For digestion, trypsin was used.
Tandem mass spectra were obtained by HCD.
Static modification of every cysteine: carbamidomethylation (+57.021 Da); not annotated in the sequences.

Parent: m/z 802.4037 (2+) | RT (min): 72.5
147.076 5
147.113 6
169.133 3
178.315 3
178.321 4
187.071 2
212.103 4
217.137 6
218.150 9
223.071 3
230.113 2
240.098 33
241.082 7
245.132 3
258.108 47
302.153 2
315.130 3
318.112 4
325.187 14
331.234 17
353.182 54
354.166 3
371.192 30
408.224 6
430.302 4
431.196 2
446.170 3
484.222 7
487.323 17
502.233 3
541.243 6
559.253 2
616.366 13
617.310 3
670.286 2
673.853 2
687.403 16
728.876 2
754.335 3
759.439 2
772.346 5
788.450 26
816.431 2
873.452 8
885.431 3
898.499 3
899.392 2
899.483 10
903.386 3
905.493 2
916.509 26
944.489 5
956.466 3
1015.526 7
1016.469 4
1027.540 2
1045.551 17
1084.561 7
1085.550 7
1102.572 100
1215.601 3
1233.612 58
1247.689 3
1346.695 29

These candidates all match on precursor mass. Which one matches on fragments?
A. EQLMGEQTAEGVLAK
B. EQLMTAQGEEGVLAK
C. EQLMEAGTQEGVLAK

A. Matched b and y ion counts: 19 for A, 14 for B and 14 for C.

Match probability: 99%
Marked peaks:
  147.113 y1
  187.071 int GE
  217.137 int LM-CO
  218.150 y2
  230.113 a2
  240.098 b2-H2O
  241.082 b2-NH3
  245.132 int LM
  258.108 b2
  302.153 int LMG
  315.130 int GEQ
  318.112 int MGE
  331.234 y3
  353.182 b3-H2O
  354.166 b3-NH3
  371.192 b3
  430.302 y4
  431.196 int LMGE
  446.170 int MGEQ
  484.222 b4-H2O
  487.323 y5
  502.233 b4
  541.243 b5-H2O
  559.253 b5
  616.366 y6
  617.310 y12²⁺
  670.286 b6-H2O
  673.853 y13²⁺
  687.403 y7
  728.876 y14-H2O²⁺
  788.450 y8
  898.499 y9-H2O
  899.392 b8-H2O
  899.483 y9-NH3
  916.509 y9
  1027.540 y10-H2O
  1045.551 y10
  1084.561 y11-H2O
  1085.550 y11-NH3
  1102.572 y11
  1215.601 y12-H2O
  1233.612 y12
  1346.695 y13